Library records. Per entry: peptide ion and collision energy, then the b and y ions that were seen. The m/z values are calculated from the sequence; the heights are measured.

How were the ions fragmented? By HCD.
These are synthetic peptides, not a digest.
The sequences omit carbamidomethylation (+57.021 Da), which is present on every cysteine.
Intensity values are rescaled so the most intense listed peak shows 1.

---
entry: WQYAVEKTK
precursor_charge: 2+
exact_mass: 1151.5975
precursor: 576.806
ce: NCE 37
mz: [147.113,248.160,315.145,376.255,505.298,604.366,675.404,838.467,966.525]
intensity: [0.706,0.441,0.588,0.441,0.412,0.353,0.353,1.000,0.118]
label: ["y1","y2","b2","y3","y4","y5","y6","y7","y8"]

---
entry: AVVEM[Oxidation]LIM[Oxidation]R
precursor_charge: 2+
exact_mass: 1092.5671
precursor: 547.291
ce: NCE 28
mz: [171.113,175.119,270.181,322.154,348.183,399.224,412.704,435.238,462.238,511.772,546.259,548.323,659.343,695.358,772.427,824.400,923.469]
intensity: [1.000,0.190,0.260,0.290,0.080,0.070,0.150,0.330,0.620,0.050,0.060,0.480,0.050,0.620,0.020,1.000,1.000]
label: ["b2","y1","b3","y2","y5^2","b4","y6^2","y3","y7^2","y8^2","b5","y4","b6","y5","b7","y6","y7"]

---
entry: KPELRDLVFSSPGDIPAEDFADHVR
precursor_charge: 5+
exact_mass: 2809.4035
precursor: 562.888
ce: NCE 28
mz: [175.119,226.155,274.187,355.198,372.693,386.184,411.246,430.206,476.285,494.728,513.579,526.273,530.246,549.819,552.298,578.773,593.335,597.310,635.315,636.851,713.888,721.339,739.410,744.379,762.386,769.865,771.402,827.944,859.406,951.562,988.448,1059.485,1098.631,1156.538]
intensity: [0.040,0.020,0.030,0.040,0.030,0.450,0.080,0.020,0.040,0.060,0.120,0.050,0.120,0.060,0.020,1.000,0.090,0.070,0.030,0.280,0.050,0.030,0.020,0.070,0.040,0.040,0.610,0.080,0.060,0.030,0.060,0.040,0.010,0.020]
label: ["y1","b2","y2","b3","y6^2","y10^3","y3","y7^2","b8^2","y8^2","y14^3","y4","y9^2","b9^2","b15^3","y10^2","b10^2","y5","y11^2","b11^2","b13^2","y13^2","b6","y6","b21^3","y14^2","b14^2","b15^2","y7","b8","y8","y9","b9","y10"]

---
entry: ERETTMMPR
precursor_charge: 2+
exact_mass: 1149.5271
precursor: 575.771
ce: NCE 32
mz: [175.119,272.172,286.151,403.212,415.194,511.250,516.241,534.253,617.289,635.300,736.348,748.329,865.391,879.370,976.423]
intensity: [0.322,0.367,0.133,0.200,0.056,1.000,0.056,0.189,0.111,0.244,0.311,0.267,0.411,0.489,0.089]
label: ["y1","y2","b2","y3","b3","y8^2","b4","y4","b5","y5","y6","b6","y7","b7","b8"]

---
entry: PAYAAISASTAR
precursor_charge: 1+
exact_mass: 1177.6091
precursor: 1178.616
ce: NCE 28
mz: [175.119,246.156,347.204,403.198,434.236,474.235,505.273,587.319,674.351,745.388,1004.505]
intensity: [0.520,0.170,0.190,0.190,0.200,1.000,0.180,0.580,0.270,0.160,0.170]
label: ["y1","y2","y3","b4","y4","b5","y5","b6","b7","b8","b11"]

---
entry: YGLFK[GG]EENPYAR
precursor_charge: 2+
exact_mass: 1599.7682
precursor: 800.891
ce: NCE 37
mz: [175.119,221.092,246.156,334.176,409.219,481.245,506.272,560.773,596.785,620.315,634.307,723.382,749.358,878.400,1120.538,1267.607,1380.691,1437.712]
intensity: [0.240,0.370,0.090,0.170,0.060,0.020,0.510,0.040,0.020,0.340,0.040,0.020,0.460,1.000,0.570,0.330,0.030,0.040]
label: ["y1","b2","y2","b3","y3","b4","y4","y8^2","b9^2","y5","y9^2","b5","y6","y7","y8","y9","y10","y11"]

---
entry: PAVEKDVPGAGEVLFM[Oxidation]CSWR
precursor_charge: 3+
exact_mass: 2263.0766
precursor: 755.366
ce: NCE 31
mz: [169.097,175.119,268.166,361.198,378.152,397.208,448.230,451.686,482.759,508.228,525.303,575.791,608.261,625.325,640.330,681.867,739.398,755.401,763.350,893.473,902.365,952.450,964.510,1015.449,1021.531,1048.501,1114.517,1150.574,1243.560,1249.642,1300.581,1362.726,1428.640,1525.693]
intensity: [0.360,0.340,0.150,0.140,0.060,0.120,0.240,0.170,0.080,0.190,0.090,0.910,0.510,0.280,0.200,0.050,0.550,0.850,0.170,0.060,1.000,0.290,0.190,0.690,0.120,0.040,0.220,0.370,0.060,0.140,0.080,0.080,0.060,0.050]
label: ["b2","y1","b3","y2","y5^2","b4","y3","y6^2","b10^2","y7^2","b5","b12^2","y4","b13^2","b6","b14^2","b7","b15^2","y13^2","b9","y6","b18^2","b10","y7","b11","y18^2","y8","b12","y9","b13","y10","b14","y12","y13"]

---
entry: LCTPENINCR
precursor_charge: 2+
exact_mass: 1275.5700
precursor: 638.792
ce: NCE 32
mz: [175.119,274.122,335.150,375.170,449.193,451.711,502.235,562.277,676.320,805.362,902.415,1003.463,1163.493]
intensity: [0.050,0.290,0.020,0.080,0.110,0.310,0.110,0.060,0.210,0.080,1.000,0.460,0.030]
label: ["y1","b2","y2","b3","y3","y7^2","y8^2","y4","y5","y6","y7","y8","y9"]

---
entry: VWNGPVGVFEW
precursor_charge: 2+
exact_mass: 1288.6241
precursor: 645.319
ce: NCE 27
mz: [205.097,286.155,334.140,400.198,457.219,481.208,554.272,637.298,653.341,710.362,809.430,833.419,890.441,956.499,1085.542]
intensity: [1.000,0.130,0.140,0.050,0.060,0.230,0.050,0.080,0.160,0.100,0.240,0.050,0.060,0.110,0.280]
label: ["y1","b2","y2","b3","b4","y3","b5","y5","b6","b7","b8","y7","y8","b9","b10"]

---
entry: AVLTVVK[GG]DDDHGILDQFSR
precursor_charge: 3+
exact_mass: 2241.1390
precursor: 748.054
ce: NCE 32
mz: [171.113,175.119,262.151,284.197,383.198,409.219,484.313,536.780,537.278,594.294,651.807,652.305,709.321,765.389,830.390,878.473,879.924,929.458,935.495,979.982,1036.524,1072.553,1187.580,1302.607,1307.659,1417.634,1659.772]
intensity: [0.600,0.130,0.080,0.170,0.030,0.090,0.020,0.100,0.570,0.050,0.060,0.270,0.190,0.430,0.770,0.130,1.000,0.520,0.530,0.640,0.270,0.330,0.140,0.110,0.030,0.230,0.060]
label: ["b2","y1","y2","b3","y6^2","y3","b5","y9^2","y4","y10^2","y11^2","y5","y12^2","y6","y13^2","y7","y14^2","y15^2","y8","y16^2","y17^2","y9","y10","y11","b11","y12","y13"]

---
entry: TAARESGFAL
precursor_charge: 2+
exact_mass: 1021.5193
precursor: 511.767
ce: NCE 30
mz: [132.102,173.092,203.139,400.230,410.701,446.220,529.273,616.305,673.326,779.405,820.395,850.442,891.432,921.479]
intensity: [0.500,0.090,0.450,0.030,0.080,0.060,0.020,0.030,0.270,0.020,1.000,0.170,0.700,0.020]
label: ["y1","b2","y2","b4","b8^2","b9^2","b5","b6","b7","y7","b8","y8","b9","y9"]

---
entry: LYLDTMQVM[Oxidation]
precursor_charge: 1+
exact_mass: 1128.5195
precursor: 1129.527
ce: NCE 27
mz: [166.053,265.122,277.155,390.239,393.180,505.266,524.221,625.268,737.354,740.295,853.379,865.412,964.481]
intensity: [0.390,0.730,0.490,0.120,0.670,0.390,0.640,0.260,0.660,0.120,0.220,1.000,0.760]
label: ["y1","y2","b2","b3","y3","b4","y4","y5","b6","y6","y7","b7","b8"]